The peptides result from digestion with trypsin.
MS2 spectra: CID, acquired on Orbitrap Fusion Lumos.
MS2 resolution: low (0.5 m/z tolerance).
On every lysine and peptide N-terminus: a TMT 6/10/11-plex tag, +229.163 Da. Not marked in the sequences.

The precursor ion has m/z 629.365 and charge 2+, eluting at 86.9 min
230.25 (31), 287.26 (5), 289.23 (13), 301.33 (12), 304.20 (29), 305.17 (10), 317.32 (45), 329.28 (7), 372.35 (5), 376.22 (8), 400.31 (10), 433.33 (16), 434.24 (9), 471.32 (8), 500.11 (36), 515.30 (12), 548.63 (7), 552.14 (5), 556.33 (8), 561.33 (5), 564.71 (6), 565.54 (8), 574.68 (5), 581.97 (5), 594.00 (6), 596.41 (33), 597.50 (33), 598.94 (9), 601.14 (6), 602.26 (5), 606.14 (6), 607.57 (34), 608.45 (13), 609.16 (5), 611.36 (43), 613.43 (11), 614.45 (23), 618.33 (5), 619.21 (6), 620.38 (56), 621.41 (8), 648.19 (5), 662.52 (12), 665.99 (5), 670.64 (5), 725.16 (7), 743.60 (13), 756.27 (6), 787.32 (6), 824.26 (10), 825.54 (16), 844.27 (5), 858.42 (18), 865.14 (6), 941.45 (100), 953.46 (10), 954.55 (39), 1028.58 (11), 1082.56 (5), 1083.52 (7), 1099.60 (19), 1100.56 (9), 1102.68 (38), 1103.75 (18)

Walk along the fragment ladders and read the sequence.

Precursor neutral mass is 1256.715 Da (m/z 629.365, charge state 2+).

The y-ion series, read from the C-terminus, with a start of 19.018 (water plus a proton):
y1 376.22: +357.20 = K(+229.16)
y2 433.33: +57.11 = G
y3 596.41: +163.08 = Y
y4 743.60: +147.19 = F
y6 941.45: +197.85 = a gap that could be P + T, or V + V
Interval from the last y ion to the full peptide (MH+): 316.27 = S with the terminal +229.16

With a proton (1.007) as the starting point, the b ladder from the N-terminus reads:
b1 317.32: +316.31 = S with the terminal +229.16
b3 515.30: +197.98 = a gap that could be P + T, or V + V
b4 662.52: +147.22 = F
b5 825.54: +163.02 = Y
(MH+ - H2O) less the final b ion: 414.17 = a gap that could be G + K(+229.16)

These singly charged ions give only part of the sequence: S[197.98 Da]FYGK.

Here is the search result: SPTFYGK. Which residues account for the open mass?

197.98 Da is PT, whose residues add up to 198.100.
The peptide's calculated mass is 1256.717 Da.

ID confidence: 99%
Peak assignments:
ion	m/z
a(1)	289.23
b(1)	317.32
y(4)^2+	372.35
y(1)	376.22
y(2)	433.33
y(6)^2+	471.32
b(3)	515.30
y(3)	596.41
prec-H2O^2+	620.38
b(4)	662.52
y(4)	743.60
b(5)	825.54
y(6)	941.45